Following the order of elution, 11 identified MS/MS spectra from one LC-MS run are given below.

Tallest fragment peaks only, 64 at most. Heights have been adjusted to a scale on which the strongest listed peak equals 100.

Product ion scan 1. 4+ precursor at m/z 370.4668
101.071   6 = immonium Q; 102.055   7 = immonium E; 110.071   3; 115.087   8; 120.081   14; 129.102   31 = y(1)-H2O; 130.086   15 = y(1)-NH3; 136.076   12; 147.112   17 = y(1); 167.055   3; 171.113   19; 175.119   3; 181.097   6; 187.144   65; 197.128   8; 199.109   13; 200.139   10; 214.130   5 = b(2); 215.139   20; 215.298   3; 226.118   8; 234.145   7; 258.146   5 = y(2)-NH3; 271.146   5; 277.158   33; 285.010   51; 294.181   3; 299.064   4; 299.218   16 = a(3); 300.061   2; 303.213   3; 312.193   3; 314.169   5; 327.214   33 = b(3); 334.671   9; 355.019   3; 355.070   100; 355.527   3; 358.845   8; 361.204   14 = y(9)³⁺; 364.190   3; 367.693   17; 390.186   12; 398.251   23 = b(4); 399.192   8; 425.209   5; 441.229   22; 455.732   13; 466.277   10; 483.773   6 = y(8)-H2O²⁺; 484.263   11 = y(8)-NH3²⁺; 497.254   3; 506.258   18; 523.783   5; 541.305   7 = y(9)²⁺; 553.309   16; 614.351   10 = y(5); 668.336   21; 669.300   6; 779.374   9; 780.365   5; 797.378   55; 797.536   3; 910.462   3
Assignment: RGLAPQNKPELQK (90%)

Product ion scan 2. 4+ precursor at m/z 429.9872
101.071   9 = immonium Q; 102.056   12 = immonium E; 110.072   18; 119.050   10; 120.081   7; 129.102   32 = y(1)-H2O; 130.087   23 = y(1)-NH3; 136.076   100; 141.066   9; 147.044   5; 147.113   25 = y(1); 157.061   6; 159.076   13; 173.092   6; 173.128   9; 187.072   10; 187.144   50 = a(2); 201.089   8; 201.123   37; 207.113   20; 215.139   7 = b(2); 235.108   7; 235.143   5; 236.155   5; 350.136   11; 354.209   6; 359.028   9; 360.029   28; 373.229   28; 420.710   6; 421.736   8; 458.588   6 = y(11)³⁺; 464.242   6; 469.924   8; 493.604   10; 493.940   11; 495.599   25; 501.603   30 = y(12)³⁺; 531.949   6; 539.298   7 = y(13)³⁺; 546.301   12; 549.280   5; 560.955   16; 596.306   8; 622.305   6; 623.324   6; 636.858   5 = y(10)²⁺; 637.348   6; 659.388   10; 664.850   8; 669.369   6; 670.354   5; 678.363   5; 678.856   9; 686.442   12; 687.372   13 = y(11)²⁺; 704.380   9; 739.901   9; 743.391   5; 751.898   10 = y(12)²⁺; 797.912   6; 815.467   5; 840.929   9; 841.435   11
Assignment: TIETLRENSERQIK (90%)

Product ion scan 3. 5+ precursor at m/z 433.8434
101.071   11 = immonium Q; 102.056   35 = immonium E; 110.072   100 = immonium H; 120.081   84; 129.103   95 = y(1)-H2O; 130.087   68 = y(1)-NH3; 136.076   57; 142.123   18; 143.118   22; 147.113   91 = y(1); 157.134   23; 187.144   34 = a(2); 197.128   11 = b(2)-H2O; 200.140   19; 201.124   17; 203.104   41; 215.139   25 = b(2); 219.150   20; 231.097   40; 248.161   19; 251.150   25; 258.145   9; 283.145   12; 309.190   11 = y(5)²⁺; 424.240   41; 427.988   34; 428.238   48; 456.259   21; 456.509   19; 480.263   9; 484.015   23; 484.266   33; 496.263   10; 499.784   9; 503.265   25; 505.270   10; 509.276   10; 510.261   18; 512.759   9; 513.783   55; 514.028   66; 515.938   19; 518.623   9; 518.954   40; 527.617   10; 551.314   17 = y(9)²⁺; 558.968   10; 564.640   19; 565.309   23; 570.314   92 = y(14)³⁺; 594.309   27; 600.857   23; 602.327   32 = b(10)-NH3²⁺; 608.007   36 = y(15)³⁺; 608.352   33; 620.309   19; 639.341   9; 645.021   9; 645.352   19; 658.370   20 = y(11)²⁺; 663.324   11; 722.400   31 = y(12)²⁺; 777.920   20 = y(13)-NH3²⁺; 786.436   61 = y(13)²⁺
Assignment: LTELHQQTIRQAENRLSK (99%)

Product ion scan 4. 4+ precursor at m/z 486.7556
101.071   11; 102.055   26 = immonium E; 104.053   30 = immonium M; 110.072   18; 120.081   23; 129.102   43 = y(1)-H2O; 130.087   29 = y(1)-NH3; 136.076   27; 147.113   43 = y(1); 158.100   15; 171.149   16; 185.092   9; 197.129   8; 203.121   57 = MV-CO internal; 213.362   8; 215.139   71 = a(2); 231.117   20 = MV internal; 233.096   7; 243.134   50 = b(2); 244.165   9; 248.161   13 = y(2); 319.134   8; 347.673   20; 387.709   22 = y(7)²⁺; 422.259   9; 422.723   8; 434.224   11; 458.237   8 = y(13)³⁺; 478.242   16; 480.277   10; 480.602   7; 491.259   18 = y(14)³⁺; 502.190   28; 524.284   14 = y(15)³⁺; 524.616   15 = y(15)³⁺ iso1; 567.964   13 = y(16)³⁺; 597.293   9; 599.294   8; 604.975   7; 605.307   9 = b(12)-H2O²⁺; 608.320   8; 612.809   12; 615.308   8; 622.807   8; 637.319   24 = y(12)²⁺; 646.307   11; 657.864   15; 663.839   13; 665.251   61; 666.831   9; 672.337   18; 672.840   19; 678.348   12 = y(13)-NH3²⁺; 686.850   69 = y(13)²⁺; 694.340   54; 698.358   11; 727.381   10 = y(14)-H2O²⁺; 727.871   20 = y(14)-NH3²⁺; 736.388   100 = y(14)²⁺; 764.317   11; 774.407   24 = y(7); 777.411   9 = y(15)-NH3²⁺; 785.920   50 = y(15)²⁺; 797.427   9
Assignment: LEMVVVNGRGDGPRSETK (90%)
Apparently also in the isolation window: DRDDYVPYTGEK (3+, m/z 486.56): 434.224 (y(4)) | 502.190 (b(4)) | 597.293 (y(5)) | 665.251 (b(5)) | 694.340 (y(6))

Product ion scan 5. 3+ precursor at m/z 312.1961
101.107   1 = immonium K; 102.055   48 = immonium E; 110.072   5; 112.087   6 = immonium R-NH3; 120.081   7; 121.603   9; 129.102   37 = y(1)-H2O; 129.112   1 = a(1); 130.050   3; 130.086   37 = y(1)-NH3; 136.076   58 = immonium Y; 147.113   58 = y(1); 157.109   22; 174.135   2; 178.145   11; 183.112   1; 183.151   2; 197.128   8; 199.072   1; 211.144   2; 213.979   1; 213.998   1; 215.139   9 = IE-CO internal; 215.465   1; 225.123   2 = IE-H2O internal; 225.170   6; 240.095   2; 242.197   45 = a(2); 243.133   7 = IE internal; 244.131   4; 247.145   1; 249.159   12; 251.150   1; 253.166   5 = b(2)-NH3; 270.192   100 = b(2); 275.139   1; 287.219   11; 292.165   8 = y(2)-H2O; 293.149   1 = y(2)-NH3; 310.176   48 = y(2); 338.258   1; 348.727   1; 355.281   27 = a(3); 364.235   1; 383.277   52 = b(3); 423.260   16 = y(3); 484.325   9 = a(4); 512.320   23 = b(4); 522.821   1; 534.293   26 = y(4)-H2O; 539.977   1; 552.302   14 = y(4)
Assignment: RLIELYK (98%)

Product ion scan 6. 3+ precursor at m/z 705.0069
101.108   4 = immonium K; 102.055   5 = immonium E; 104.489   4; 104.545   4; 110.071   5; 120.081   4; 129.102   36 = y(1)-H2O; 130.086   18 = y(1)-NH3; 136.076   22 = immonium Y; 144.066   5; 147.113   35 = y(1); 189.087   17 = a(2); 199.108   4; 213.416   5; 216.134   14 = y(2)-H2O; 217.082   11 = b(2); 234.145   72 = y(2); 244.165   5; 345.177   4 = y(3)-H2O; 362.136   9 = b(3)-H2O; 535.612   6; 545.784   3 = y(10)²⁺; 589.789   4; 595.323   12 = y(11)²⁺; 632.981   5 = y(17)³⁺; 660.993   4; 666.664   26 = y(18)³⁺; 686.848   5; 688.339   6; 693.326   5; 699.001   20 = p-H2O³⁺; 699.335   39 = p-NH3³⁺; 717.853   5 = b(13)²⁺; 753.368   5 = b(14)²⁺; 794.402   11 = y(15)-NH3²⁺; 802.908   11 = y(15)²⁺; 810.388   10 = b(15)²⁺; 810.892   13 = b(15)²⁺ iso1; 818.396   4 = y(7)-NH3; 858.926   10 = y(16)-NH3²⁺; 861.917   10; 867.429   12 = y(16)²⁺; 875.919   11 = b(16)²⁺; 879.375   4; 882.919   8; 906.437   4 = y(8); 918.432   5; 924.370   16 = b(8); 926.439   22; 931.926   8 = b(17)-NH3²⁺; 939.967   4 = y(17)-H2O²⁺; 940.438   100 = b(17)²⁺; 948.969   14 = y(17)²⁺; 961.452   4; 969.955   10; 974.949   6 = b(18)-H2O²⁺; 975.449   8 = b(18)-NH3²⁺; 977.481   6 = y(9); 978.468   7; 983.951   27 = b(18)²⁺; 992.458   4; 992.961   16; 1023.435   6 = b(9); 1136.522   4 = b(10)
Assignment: DTYEGSRDVLAARANMESK (99%)

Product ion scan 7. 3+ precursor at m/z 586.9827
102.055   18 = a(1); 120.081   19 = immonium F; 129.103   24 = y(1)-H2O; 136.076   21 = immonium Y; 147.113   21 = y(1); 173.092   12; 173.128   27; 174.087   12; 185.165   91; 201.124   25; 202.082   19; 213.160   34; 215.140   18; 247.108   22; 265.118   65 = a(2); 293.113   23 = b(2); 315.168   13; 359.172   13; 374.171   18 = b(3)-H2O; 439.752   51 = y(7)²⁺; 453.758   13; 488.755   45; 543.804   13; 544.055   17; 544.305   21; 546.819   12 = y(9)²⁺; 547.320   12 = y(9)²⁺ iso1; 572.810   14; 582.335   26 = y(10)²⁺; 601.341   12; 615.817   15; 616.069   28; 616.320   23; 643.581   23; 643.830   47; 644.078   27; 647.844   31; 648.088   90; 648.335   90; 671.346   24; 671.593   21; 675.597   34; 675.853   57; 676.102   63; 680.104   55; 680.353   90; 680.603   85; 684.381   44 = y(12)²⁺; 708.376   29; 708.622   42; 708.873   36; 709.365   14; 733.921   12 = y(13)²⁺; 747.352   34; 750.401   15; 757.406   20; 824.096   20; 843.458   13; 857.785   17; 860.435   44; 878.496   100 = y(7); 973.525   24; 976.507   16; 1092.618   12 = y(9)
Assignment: EYVGFATLPNQVHRK (90%)

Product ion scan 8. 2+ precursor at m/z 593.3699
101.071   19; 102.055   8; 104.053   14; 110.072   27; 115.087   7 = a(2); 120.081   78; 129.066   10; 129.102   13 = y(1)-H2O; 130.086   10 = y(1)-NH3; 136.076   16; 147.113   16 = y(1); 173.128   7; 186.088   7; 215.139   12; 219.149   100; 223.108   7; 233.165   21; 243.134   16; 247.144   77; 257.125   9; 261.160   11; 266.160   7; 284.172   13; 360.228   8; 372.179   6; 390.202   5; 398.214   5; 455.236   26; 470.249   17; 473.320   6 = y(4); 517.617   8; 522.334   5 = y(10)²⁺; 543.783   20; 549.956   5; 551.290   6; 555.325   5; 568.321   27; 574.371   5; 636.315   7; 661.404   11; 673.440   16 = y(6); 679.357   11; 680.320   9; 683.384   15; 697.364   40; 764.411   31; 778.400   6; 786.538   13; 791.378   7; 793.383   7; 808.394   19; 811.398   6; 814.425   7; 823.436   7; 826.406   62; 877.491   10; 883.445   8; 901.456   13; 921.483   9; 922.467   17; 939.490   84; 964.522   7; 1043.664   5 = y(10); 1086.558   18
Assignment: AASGLLSIGLRK (90%)

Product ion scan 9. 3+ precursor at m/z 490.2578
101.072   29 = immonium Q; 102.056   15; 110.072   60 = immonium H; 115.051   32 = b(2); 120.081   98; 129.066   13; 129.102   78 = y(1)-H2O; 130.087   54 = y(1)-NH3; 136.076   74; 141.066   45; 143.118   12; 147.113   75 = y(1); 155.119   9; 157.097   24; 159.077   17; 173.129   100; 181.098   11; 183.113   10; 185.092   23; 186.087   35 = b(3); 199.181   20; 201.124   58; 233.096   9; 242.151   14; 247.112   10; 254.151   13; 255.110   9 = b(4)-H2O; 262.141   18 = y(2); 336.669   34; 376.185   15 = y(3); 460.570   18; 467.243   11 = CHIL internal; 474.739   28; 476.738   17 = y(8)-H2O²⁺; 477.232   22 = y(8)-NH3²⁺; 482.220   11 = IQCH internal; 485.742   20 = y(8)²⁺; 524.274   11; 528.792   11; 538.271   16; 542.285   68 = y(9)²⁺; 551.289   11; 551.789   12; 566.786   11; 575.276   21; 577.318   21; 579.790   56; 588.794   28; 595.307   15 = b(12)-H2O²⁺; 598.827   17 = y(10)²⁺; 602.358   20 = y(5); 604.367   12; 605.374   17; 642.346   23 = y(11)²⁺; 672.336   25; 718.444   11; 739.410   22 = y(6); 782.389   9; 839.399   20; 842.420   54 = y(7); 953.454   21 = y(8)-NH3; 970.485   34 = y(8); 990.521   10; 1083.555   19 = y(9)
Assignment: GGASIIQCHILNDK (99%)

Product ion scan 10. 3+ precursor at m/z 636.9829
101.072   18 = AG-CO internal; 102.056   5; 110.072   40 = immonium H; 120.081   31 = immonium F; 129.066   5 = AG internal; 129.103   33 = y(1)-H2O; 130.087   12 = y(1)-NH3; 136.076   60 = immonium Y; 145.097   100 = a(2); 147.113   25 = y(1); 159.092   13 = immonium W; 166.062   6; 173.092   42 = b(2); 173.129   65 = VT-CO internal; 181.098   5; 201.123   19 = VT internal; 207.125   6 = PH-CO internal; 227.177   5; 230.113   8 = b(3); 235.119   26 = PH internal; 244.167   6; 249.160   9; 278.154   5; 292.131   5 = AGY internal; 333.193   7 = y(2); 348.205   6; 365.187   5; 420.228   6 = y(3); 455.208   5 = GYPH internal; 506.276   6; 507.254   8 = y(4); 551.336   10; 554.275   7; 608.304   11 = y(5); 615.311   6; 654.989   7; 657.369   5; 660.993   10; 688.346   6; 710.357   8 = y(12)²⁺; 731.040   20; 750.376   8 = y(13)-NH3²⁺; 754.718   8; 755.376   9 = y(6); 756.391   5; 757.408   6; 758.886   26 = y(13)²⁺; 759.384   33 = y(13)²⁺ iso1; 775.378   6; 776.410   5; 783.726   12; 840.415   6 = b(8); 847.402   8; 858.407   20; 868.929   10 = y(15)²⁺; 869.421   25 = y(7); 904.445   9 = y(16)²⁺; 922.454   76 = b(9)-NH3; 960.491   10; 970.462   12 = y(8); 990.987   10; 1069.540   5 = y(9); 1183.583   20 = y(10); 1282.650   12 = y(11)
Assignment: TAGYPHVNVTNFTSSWK (99%)

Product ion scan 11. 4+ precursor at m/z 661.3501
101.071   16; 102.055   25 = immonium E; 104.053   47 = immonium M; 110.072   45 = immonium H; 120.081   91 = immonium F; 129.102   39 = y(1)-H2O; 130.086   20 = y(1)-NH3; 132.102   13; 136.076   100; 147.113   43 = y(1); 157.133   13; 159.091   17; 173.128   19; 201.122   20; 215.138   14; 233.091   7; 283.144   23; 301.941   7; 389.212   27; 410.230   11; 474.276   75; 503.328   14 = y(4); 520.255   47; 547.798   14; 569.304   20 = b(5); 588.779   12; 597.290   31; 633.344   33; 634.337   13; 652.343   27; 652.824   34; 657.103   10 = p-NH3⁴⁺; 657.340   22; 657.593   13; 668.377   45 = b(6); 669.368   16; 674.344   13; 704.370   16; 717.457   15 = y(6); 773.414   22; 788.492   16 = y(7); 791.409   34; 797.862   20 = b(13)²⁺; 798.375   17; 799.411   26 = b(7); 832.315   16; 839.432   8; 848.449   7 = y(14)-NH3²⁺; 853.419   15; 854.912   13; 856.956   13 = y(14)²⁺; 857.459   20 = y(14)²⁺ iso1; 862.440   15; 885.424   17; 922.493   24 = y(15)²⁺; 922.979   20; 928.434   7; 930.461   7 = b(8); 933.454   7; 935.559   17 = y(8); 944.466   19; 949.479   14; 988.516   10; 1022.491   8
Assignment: TPRDVVMMENFHHIFATLSRLK (90%)

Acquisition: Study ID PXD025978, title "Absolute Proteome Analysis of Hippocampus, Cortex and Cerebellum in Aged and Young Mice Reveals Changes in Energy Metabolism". The material is from Mus musculus. Brain regions lysed in SDS; MED FASP digestion with LysC then trypsin without cysteine alkylation; LC-MS/MS on Q Exactive HF; MaxQuant analysis with total protein approach quantification. Proteins were digested with trypsin. Run on Q Exactive HF, fragmented with HCD.